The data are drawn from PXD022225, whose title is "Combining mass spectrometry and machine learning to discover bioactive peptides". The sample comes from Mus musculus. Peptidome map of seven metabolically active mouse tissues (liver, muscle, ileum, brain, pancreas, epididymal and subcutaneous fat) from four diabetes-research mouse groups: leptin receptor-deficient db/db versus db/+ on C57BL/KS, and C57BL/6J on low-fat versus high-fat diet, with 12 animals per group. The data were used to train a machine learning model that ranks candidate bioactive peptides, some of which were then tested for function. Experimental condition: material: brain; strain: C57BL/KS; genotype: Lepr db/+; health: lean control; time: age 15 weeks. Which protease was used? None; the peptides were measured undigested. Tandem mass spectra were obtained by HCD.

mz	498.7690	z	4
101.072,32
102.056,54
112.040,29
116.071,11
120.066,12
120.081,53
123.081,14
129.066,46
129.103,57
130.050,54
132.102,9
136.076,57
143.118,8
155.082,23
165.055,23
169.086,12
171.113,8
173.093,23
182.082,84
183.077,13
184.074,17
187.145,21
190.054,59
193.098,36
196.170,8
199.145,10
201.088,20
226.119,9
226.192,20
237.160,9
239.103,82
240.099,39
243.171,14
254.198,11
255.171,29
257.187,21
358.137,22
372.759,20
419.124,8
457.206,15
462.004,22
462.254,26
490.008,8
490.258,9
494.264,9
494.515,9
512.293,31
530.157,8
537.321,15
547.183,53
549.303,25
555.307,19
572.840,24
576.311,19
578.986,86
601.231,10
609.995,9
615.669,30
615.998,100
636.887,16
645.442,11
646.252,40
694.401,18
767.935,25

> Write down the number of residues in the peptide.
Length: 17 residues.

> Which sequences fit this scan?
[+42.0106]-SQAEFDKAAEEVKRLKT (prob. 99%)

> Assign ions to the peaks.
120.066 = y1; 645.442 = y5; 372.759 = y6++; 537.321 = y9++; 572.840 = y10++; 636.887 = y11++; 694.401 = y12++; 767.935 = y13++; 512.293 = y13+++; 555.307 = y14+++; 578.986 = y15+++; 130.050 = b1; 116.071 = y2-NH3++; 240.099 = b2-H2O; 102.056 = a1; 494.264 = precursor-H2O++++; 494.515 = precursor-NH3++++; 101.072 = immonium Q; 120.081 = immonium F

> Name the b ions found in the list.
b1.

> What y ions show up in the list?
y1, y5, y6, y9, y10, y11, y12, y13, y14 and y15.